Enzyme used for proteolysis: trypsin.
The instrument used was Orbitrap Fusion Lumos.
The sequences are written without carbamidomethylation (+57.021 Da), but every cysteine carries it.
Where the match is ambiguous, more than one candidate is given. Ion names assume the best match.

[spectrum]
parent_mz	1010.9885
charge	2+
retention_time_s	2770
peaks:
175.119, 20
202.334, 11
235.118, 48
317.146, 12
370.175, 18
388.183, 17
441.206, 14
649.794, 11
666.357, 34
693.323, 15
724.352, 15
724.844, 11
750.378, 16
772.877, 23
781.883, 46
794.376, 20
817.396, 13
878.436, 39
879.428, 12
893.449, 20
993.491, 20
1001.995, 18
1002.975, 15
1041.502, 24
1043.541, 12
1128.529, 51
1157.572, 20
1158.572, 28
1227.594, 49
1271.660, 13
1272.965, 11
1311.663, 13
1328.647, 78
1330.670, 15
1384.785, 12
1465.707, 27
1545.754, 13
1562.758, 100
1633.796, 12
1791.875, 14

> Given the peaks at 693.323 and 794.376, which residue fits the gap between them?
Gap: 101.053 | Match: threonine (T) | Residue mass: 101.048

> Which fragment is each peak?
y1 +R at 175.119; y5 at 666.357; y7 +PD at 878.436; y8 +Y at 1041.502; y9 +S at 1128.529; y10 +V at 1227.594; y11 +T at 1328.647; y12 +H at 1465.707; y13 +P at 1562.758; y13++ at 781.883; y14 +A at 1633.796; y14++ at 817.396; b4 at 317.146; b5 +A at 388.183; b8 +APH at 693.323; b9 +T at 794.376; b10 +V at 893.449; y12-H2O++ at 724.352; y12-NH3++ at 724.844; y13-H2O++ at 772.877; y16-H2O++ at 879.428; b5-H2O at 370.175; b6-H2O at 441.206; precursor-H2O++ at 1001.995; internal PH at 235.118

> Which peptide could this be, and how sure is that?
ASSAAAPHTVSYPDNLTYR (prob. 0.99)